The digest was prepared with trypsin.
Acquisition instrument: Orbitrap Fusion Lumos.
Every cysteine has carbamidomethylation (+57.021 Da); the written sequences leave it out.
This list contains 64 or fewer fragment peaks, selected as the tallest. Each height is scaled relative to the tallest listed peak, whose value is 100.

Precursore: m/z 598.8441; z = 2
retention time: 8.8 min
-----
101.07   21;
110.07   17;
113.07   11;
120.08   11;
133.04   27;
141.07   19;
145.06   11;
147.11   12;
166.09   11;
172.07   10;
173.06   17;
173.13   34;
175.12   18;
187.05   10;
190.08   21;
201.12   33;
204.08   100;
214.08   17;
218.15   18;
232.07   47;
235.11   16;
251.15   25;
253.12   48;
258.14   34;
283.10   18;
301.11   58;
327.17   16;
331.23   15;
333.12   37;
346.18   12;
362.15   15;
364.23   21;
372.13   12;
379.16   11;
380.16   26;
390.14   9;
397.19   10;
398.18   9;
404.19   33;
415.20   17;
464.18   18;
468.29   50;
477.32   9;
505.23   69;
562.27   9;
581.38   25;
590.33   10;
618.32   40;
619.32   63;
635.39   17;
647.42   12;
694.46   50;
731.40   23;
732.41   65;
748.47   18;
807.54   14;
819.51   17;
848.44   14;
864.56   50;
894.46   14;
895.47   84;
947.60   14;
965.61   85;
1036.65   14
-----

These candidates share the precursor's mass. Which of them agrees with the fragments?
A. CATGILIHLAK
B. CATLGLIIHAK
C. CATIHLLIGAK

A, that is, CATGILIHLAK. b and y ions matched in the spectrum: 13 for A, 10 for B and 7 for C.

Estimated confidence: 0.99
Ion assignments: imm(H) 110.07, a1 133.04, y1 147.11, y2-NH3 201.12, a2 204.08, y2 218.15, b2 232.07, y3 331.23, b3 333.12, a4 362.15, internal LIH 364.23, b4-H2O 372.13, b4 390.14, y4 468.29, internal ILIH 477.32, y5 581.38, precursor-NH3²⁺ 590.33, y6 694.46, y7 807.54, b8-H2O 848.44, y8 864.56, y9-H2O 947.60, y9 965.61, y10 1036.65